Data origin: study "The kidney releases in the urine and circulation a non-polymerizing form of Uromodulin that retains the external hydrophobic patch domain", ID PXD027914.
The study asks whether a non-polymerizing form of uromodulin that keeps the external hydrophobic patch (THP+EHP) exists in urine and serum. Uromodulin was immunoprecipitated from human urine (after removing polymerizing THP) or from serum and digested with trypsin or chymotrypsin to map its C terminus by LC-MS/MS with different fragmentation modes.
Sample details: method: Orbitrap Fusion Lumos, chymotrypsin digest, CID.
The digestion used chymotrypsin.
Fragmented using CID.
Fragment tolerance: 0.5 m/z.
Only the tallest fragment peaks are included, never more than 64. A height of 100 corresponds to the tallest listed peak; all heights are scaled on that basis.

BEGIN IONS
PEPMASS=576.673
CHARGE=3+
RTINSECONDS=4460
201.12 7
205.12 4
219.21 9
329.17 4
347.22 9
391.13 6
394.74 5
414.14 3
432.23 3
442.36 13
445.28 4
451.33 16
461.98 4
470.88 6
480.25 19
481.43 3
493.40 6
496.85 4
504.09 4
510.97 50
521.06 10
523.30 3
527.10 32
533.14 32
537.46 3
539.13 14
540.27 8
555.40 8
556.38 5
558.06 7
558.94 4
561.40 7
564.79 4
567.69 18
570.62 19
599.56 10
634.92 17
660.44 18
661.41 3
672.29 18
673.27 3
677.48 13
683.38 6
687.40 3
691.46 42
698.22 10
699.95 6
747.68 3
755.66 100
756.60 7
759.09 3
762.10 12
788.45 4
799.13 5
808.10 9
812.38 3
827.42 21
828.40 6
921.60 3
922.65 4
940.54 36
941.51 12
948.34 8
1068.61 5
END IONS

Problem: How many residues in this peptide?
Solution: Residue count: 15.

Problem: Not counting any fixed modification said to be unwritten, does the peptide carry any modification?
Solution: No, nothing to report.

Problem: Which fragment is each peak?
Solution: 219.21: y2, 347.22: y3, 660.44: y6, 788.45: y7, 394.74: y7++, 451.33: y8++, 827.42: b7, 940.54: b8, 470.88: b8++, 1068.61: b9, 599.56: b10++, 634.92: b11++, 691.46: b12++, 755.66: b13++, 799.13: b14++, 533.14: b14+++, 677.48: y12-H2O++, 442.36: y4-H2O or y8-H2O++, 661.41: y6 isotope, 828.40: b7 isotope, 941.51: b8 isotope

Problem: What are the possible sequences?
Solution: SIRNVQELKEAIKSL (confidence 99%)